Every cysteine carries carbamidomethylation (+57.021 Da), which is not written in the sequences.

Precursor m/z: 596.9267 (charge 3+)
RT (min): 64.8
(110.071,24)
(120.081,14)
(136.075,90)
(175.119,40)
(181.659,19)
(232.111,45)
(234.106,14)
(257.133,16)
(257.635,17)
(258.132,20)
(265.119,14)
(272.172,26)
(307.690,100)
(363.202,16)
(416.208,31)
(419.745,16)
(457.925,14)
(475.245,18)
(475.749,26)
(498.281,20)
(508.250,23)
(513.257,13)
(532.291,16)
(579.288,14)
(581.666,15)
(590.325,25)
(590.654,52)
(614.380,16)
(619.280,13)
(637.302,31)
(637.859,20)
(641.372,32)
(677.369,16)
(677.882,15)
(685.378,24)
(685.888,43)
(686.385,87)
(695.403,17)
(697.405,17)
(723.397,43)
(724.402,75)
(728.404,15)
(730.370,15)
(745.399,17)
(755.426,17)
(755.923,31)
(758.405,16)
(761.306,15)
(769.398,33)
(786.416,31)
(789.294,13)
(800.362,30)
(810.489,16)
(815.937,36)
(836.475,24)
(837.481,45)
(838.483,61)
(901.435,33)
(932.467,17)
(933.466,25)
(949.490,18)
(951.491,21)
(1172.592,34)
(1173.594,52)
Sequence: MQNHDYVTYEEFGR
Reliability: 90%
Not ruled out: -
Precursor error: +0.5 ppm; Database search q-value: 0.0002; Protein match: Conserved protein (Rv1780, O53931); Location: 1-14; Protein's organism: Mycobacterium tuberculosis
Fragment matches:
(110.071,24) [imm. H]
(120.081,14) [imm. F]
(136.075,90) [imm. Y]
(175.119,40) [y1]
(181.659,19) [?]
(232.111,45) [a2]
(234.106,14) [?]
(257.133,16) [?]
(257.635,17) [?]
(258.132,20) [?]
(265.119,14) [?]
(272.172,26) [?]
(307.690,100) [?]
(363.202,16) [?]
(416.208,31) [?]
(419.745,16) [?]
(457.925,14) [?]
(475.245,18) [?]
(475.749,26) [?]
(498.281,20) [?]
(508.250,23) [y4]
(513.257,13) [?]
(532.291,16) [?]
(579.288,14) [?]
(581.666,15) [?]
(590.325,25) [?]
(590.654,52) [?]
(614.380,16) [?]
(619.280,13) [y5-18]
(637.302,31) [y5]
(637.859,20) [?]
(641.372,32) [?]
(677.369,16) [?]
(677.882,15) [?]
(685.378,24) [?]
(685.888,43) [?]
(686.385,87) [?]
(695.403,17) [?]
(697.405,17) [?]
(723.397,43) [?]
(724.402,75) [?]
(728.404,15) [?]
(730.370,15) [?]
(745.399,17) [?]
(755.426,17) [?]
(755.923,31) [?]
(758.405,16) [?]
(761.306,15) [a6]
(769.398,33) [?]
(786.416,31) [?]
(789.294,13) [b6]
(800.362,30) [y6]
(810.489,16) [?]
(815.937,36) [?]
(836.475,24) [?]
(837.481,45) [?]
(838.483,61) [?]
(901.435,33) [?]
(932.467,17) [?]
(933.466,25) [?]
(949.490,18) [?]
(951.491,21) [?]
(1172.592,34) [?]
(1173.594,52) [?]
Further peaks fit a co-eluting peptide: CVRPPILYGDVSRPR, 3+, precursor 595.66. Ions: y2 at 272.172, b3 at 416.208, b4 at 513.257, b6 at 723.397, y7 at 786.416, y8 at 949.490

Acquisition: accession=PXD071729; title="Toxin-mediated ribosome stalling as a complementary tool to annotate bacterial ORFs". In terms of species, the sample is from Mycobacterium tuberculosis H37Rv. Peptides were generated by digestion with trypsin. Spectra from Orbitrap Eclipse.